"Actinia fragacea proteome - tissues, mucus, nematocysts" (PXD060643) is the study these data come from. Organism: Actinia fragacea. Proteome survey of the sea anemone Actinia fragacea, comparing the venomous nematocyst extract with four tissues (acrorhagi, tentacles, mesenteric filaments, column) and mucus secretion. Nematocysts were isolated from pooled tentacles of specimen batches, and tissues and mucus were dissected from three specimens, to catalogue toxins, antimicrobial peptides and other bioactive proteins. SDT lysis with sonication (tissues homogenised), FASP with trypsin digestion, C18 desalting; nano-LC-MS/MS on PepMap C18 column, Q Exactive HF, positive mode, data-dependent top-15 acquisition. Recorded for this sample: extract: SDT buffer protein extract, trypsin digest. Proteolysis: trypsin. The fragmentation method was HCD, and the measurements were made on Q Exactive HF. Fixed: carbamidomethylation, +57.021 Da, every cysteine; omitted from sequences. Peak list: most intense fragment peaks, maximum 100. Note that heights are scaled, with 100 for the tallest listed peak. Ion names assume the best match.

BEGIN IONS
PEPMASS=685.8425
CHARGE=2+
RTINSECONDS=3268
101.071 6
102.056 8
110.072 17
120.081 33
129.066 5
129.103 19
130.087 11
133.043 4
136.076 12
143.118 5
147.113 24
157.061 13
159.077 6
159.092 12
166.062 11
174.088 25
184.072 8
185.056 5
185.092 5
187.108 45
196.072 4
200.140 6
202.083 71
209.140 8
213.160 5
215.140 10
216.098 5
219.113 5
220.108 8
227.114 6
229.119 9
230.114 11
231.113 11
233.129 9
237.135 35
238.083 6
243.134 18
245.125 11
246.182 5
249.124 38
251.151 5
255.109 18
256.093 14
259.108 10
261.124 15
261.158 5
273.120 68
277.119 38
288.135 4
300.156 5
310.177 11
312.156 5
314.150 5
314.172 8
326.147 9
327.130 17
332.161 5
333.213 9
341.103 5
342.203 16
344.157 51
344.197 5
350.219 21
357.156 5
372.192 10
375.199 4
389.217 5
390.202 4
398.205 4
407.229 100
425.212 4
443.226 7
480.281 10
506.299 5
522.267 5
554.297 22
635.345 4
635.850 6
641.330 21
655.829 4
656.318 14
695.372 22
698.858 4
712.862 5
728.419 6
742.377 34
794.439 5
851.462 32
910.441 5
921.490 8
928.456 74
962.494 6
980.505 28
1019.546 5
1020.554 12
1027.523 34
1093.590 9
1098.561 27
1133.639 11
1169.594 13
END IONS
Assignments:
120.08 Imm-F
129.10 y1-H2O
130.09 y1-NH3
136.08 Imm-Y
147.11 y1
159.08 internal SA
159.09 Imm-W
174.09 a2
184.07 b2-H2O
185.06 b2-NH3
202.08 b2
230.11 internal SAA
233.13 internal PY-CO
245.13 a3
255.11 b3-H2O
256.09 b3-NH3
261.12 internal PY
273.12 b3
288.14 internal WT
310.18 y2
314.15 internal SFP-H2O
326.15 b4-H2O
327.13 b4-NH3
332.16 internal SFP
344.16 b4
389.22 y3-H2O
390.20 y3-NH3
407.23 y3
425.21 b5-H2O
443.23 b5
554.30 y4
641.33 y5
742.38 y6
910.44 y7-H2O
928.46 y7
1027.52 y8
1098.56 y9
1169.59 y10
Best candidate: NSAAVWTSFPYK [high, 99%]
Molecular formula: C65H91N15O18
Precursor mass error: +2.8 ppm
Explained intensity: 56%
Bond coverage: 10 of 11
From protein: Protein DD3-3-like (LOC116291290, A0A6P8HH88)
Location: 554-565
Measured neutral mass: 1369.670 Da
Residues the ladder does not order: N1-S2